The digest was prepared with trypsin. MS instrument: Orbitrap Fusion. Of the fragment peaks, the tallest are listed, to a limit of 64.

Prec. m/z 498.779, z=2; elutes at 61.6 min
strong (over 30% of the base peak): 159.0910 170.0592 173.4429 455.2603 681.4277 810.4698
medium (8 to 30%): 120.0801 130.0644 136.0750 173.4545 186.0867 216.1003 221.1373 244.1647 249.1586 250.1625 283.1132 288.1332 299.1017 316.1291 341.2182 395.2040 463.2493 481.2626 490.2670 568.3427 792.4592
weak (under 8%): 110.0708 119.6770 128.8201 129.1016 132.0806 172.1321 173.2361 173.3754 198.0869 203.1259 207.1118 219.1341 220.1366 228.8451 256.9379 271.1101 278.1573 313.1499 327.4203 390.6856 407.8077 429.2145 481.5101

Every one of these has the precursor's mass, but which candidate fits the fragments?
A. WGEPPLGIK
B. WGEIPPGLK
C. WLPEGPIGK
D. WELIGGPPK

The answer is D.

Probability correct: 0.99
Annotated peaks:
129.1016,y1-18
159.0910,immonium W
244.1647,y2
288.1332,a2
316.1291,b2
341.2182,y3
429.2145,b3
455.2603,y5
490.2670,parent-17^2
568.3427,y6
681.4277,y7
792.4592,y8-18
810.4698,y8